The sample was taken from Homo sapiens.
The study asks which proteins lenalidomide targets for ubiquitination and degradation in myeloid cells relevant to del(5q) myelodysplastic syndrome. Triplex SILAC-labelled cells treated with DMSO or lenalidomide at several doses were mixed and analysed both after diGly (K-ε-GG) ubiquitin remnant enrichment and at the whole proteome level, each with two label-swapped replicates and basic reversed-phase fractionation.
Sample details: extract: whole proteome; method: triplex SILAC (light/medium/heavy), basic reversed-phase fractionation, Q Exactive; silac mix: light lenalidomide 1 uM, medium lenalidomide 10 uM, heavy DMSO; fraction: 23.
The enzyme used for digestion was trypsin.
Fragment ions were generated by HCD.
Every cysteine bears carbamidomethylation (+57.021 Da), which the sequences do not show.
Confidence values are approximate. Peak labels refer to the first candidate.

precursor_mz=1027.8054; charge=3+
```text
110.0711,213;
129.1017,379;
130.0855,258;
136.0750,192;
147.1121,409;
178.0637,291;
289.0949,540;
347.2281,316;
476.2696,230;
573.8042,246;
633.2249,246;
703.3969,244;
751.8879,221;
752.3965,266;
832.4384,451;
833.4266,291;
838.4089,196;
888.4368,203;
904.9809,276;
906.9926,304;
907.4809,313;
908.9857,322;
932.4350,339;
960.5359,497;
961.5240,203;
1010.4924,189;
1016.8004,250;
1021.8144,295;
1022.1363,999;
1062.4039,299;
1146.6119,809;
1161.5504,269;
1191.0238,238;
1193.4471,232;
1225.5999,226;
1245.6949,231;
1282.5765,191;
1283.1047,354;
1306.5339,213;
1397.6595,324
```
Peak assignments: [(147.1121, "y1 +K"), (347.2281, "y3 +SL"), (476.2696, "y4 +E"), (703.3969, "y6 +VQ"), (832.4384, "y7 +E"), (960.5359, "y8 +K"), (1146.6119, "y9 +W"), (573.8042, "y9++"), (1245.6949, "y10 +V"), (751.8879, "y12++ +EQ"), (888.4368, "y15++ +TGD"), (1010.4924, "y17++ +ML"), (289.0949, "b2 +CQ"), (633.2249, "b5 +TQD"), (1062.4039, "b9"), (1193.4471, "b10 +M"), (1306.5339, "b11 +L"), (129.1017, "y1-H2O"), (130.0855, "y1-NH3"), (1021.8144, "precursor-H2O+++"), (1022.1363, "precursor-NH3+++"), (752.3965, "y12++ iso1")]
Rank 1: CQTQDKDADMLTGDEQVWKEVQESLK, probability 0.99
PTMs: only the fixed ones; Calculated mass: 3080.4067 Da; Share of listed intensity explained: 62%; Neutral mass: 3080.394 Da; Order not shown by the fragments: C1-Q2, T3-D5, K6-D9, T12-D14, E15-Q16, V21-Q22, S24-L25